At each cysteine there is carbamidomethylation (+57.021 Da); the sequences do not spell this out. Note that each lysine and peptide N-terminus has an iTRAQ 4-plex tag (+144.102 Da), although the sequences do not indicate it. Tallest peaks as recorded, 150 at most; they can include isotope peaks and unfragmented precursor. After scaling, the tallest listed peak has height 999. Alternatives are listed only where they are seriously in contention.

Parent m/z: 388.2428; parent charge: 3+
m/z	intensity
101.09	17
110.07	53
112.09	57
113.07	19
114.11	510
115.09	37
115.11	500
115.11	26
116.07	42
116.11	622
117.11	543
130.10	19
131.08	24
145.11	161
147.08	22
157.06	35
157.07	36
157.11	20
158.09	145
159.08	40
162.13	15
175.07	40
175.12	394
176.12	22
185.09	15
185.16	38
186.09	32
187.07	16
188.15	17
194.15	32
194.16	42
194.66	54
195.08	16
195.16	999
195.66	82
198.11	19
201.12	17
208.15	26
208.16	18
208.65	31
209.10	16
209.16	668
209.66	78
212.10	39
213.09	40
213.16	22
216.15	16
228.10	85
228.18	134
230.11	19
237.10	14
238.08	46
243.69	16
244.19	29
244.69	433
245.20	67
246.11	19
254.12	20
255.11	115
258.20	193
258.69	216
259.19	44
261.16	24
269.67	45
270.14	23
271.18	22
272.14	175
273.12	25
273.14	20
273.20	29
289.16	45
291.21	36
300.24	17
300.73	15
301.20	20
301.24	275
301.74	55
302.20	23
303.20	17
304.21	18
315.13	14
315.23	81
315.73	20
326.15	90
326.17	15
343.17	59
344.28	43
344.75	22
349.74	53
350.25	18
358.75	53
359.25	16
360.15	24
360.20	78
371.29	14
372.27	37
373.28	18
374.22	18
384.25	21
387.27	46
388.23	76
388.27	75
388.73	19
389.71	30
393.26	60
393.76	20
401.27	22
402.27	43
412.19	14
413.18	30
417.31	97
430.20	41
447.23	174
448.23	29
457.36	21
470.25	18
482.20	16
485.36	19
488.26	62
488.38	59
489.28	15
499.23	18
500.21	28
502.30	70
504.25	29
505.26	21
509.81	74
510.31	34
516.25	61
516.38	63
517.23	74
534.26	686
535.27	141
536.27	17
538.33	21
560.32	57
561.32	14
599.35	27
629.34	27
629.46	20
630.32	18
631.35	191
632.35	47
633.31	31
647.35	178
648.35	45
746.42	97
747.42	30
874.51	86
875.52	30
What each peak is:
112.09  Imm-R-NH3
114.11  tag reporter
115.11  tag reporter
115.11  tag reporter
116.11  tag reporter
117.11  tag reporter
131.08  internal SA-CO
145.11  tag ion
147.08  internal SS-CO
157.06  internal SS-H2O
157.11  y1-H2O
158.09  y1-NH3
159.08  internal SA
175.07  internal SS
175.12  y1
176.12  y1+i
185.16  internal VI-CO
186.09  internal AN
201.12  internal IS
209.16  b1(2+)
209.66  b1(2+)+i
213.16  internal VI
228.10  internal SSA-H2O
246.11  internal SSA
255.11  internal SAN-H2O
258.69  b2(2+)
259.19  b2(2+)+i
272.14  y2-NH3
273.12  internal SAN
273.14  y2-NH3+i
289.16  y2
315.23  b3(2+)
315.73  b3(2+)+i
343.17  y3-NH3
349.74  b4-H2O(2+)
350.25  b4-H2O(2+)+i
358.75  b4(2+)
359.25  b4(2+)+i
360.15  internal SSAN
360.20  y3
393.26  b5-H2O(2+)
393.76  b5-H2O(2+)+i
402.27  b5(2+)
417.31  b1
430.20  y4-NH3
447.23  y4
448.23  y4+i
488.38  a2
516.25  y5-H2O
516.38  b2
517.23  y5-NH3
534.26  y5
535.27  y5+i
536.27  y5+2i
629.34  y6-H2O
629.46  b3
630.32  y6-NH3
647.35  y6
648.35  y6+i
746.42  y7
747.42  y7+i
Rank 1: KVISSANR
ID confidence: near certain
PTMs: only the fixed ones
Calculated monoisotopic mass: 1161.7073 Da
Precursor mass error: -0.7 ppm
Backbone bonds with an ion: 7 of 7
Measured neutral mass: 1161.707 Da
Order not fixed by the main ion series: none

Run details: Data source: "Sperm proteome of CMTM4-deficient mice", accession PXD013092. Sample origin: Mus musculus. Sample details: material: sperm; itraq mix: Cmtm4 knockout and wild type. Enzyme used for proteolysis: trypsin. The mass spectrometer used for acquisition was Q Exactive.